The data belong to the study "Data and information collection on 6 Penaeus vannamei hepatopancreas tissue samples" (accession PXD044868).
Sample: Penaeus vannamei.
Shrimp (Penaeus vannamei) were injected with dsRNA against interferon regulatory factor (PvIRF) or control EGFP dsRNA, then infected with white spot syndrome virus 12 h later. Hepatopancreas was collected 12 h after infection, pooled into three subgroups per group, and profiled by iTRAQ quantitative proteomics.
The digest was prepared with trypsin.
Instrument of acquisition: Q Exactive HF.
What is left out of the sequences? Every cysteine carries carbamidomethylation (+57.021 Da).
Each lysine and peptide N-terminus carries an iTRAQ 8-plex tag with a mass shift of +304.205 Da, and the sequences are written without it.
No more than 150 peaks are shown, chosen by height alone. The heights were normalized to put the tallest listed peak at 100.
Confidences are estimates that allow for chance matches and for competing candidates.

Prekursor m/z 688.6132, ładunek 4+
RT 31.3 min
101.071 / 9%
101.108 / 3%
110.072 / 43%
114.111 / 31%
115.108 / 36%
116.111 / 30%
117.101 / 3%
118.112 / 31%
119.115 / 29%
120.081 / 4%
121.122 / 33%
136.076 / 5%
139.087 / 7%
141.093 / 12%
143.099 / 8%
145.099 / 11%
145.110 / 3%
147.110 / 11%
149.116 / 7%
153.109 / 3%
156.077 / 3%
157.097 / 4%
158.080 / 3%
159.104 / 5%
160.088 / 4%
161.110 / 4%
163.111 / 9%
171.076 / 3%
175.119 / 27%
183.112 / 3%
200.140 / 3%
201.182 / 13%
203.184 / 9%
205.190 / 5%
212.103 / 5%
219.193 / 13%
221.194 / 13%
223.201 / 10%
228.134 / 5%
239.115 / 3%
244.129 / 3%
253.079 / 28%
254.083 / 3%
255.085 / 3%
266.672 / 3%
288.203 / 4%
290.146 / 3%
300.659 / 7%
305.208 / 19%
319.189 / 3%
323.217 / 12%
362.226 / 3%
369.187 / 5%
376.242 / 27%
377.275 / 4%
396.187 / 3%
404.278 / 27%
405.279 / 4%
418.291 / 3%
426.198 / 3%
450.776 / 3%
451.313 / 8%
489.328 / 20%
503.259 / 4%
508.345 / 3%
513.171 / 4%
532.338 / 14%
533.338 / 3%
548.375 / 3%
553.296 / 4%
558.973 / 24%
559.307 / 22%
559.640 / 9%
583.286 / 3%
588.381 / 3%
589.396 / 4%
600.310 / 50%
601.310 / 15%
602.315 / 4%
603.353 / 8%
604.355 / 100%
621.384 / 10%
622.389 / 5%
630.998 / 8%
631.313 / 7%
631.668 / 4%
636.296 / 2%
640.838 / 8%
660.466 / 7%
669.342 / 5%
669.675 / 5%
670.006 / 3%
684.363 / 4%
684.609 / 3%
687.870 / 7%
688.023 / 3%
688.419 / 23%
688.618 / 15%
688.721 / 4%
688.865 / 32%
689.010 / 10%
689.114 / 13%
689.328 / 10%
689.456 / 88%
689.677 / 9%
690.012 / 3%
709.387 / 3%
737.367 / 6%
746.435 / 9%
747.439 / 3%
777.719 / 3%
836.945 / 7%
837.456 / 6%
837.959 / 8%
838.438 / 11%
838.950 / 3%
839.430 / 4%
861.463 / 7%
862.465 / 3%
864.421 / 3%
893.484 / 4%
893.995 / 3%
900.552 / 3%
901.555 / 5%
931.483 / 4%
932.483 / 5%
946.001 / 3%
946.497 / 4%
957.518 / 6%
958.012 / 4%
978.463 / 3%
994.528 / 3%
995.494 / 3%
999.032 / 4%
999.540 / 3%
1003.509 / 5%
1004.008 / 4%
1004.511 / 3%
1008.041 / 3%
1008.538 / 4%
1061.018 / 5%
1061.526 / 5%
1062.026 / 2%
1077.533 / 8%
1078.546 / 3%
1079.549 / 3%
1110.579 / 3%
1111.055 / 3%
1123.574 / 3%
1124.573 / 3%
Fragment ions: 175.119 y1 +R, 290.146 y2 +D, 503.259 y4 +NV, 600.310 y5 +P, 300.659 y5++, 737.367 y6 +H, 369.187 y6++, 709.387 y12++, 837.959 y14++ +TR, 558.973 y14+++, 946.001 y16++ +TD, 630.998 y16+++, 1003.509 y17++ +N(deam), 669.342 y17+++, 1061.018 y18++ +D, 404.278 b1 +V, 532.338 b2 +Q, 746.435 b4 +VD, 861.463 b5 +N(deam), 1077.533 b7 +TD, 836.945 b12++, 893.484 b13++ +L, 957.518 b14++ +Q, 1008.041 b15++ +T, 583.286 y5-NH3, 999.032 b15-H2O++, 684.363 parent-NH3++++, 688.618 parent++++, 426.198 internal PNVD, 101.071 immonium Q, 110.072 immonium H, 114.111 tag reporter, 115.108 tag reporter, 116.111 tag reporter, 117.101 tag reporter, 118.112 tag reporter, 119.115 tag reporter, 121.122 tag reporter, 405.279 b1 M+1, 533.338 b2 M+1, 559.307 y14+++ M+1, 559.640 y14+++ M+2, 601.310 y5 M+1, 602.315 y5 M+2, 669.675 y17+++ M+1, 670.006 y17+++ M+2, 684.609 parent-NH3++++ M+1, 688.865 parent++++ M+1, 689.114 parent++++ M+2, 747.439 b4 M+1, 862.465 b5 M+1, 946.497 y16++ M+1, 958.012 b14++ M+1, 999.540 b15-H2O++ M+1, 1004.008 y17++ M+1, 1004.511 y17++ M+2, 1008.538 b15++ M+1, 1061.526 y18++ M+1, 1062.026 y18++ M+2, 1078.546 b7 M+1, 1079.549 b7 M+2
Proposed peptide: VQVDN(deam)TDTRPIQLQTHPNVDR
Match probability: 0.99
Other candidates: none close
Modified residues: deamidation on N5
Error: -0.6 ppm
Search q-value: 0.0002
Order not shown by the fragments: T6-D7, T8-R9, P10-Q12, N18-V19